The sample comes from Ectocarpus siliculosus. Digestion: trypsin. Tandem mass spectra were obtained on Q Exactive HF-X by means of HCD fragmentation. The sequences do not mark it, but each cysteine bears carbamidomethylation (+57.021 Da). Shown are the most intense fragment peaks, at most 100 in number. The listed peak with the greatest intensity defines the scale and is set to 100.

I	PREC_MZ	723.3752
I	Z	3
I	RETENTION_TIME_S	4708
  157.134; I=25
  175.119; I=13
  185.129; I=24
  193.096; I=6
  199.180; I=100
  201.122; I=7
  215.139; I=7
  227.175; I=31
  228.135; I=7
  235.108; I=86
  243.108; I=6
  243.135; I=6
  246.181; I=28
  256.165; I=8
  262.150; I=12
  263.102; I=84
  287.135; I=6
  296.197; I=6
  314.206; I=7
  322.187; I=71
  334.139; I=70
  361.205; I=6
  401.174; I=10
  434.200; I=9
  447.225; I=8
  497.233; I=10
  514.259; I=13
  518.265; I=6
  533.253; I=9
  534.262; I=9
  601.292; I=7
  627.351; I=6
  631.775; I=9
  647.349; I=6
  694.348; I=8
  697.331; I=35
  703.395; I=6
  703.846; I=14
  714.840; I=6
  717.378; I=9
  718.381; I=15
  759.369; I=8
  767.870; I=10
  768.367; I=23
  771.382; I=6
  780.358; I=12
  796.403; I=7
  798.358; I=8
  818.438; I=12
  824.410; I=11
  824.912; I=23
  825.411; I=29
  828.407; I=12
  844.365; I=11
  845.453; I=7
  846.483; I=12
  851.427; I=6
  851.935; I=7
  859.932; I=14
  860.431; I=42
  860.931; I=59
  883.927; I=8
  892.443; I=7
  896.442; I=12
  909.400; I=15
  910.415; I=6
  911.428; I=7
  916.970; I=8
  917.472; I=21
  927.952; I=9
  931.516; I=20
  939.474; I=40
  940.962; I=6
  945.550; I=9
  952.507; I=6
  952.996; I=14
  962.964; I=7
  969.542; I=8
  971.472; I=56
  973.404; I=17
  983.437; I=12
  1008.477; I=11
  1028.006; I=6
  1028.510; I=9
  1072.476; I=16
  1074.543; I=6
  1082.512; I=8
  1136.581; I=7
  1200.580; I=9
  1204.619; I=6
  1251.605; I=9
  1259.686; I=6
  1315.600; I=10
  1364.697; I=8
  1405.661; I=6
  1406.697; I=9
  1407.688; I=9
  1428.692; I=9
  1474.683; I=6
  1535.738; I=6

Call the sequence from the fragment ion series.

Precursor record: m/z 723.3752 | charge 3+ | neutral mass 2167.104 Da.

y series | from C-terminus | start H2O + H+ (19.018):
y1 175.119: +156.101 = R
y2 322.187: +147.068 = F
y? 697.331: +375.144 = a gap, left open
y? 844.365: +147.034 = M(+15.99)
y? 973.404: +129.039 = E
y? 1072.476: +99.072 = V
y? 1200.580: +128.104 = K
y? 1315.600: +115.020 = D
y? 1428.692: +113.092 = L/I
Step from the final y ion to the whole peptide (MH+): 739.42 = a gap, left open

The b series goes from the N-terminus, and its starting value is a proton (1.007):
b2 227.175: +226.168 = perhaps L/I + L/I
b3 314.206: +87.031 = S
b? 627.351: +313.145 = a gap, left open

The complement of y 1428.692 lies 113.08 from b 627.351: L/I

Together the steps give [gap 226.168]S[gap 313.145]LLDKVEM[+15.9949][gap 375.144]FR, with each open stretch written as its mass. Each L may be isoleucine.

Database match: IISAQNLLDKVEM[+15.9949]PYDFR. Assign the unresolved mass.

226.168: II, 226.168 by calculation
313.145: AQN, 313.139 by calculation
375.144: PYD, 375.143 by calculation
The peptide's calculated mass is 2167.098 Da.

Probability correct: 99%
Explained peaks:
175.119: y(1)
199.180: a(2)
227.175: b(2)
287.135: internal SAQ
296.197: b(3)-H2O
314.206: b(3)
322.187: y(2)
627.351: b(6)
697.331: y(5)
714.840: y(11)^2
717.378: prec-H2O^3
771.382: y(12)^2
828.407: y(13)^2
844.365: y(6)
883.927: y(14)-NH3^2
892.443: y(14)^2
927.952: y(15)^2
939.474: y(16)-CH4SO^2
962.964: y(16)-NH3^2
971.472: y(16)^2
973.404: y(7)
1008.477: y(8)-CH4SO
1028.006: y(17)^2
1028.510: y(17)^2 iso1
1072.476: y(8)
1200.580: y(9)
1251.605: y(10)-CH4SO
1315.600: y(10)
1428.692: y(11)
Another precursor seems to contribute: DFAIALESDEEVKALGDDVK (3+), giving y(2) 246.181, b(2) 263.102, b(3) 334.139, y(3) 361.205, b(4) 447.225, y(5) 533.253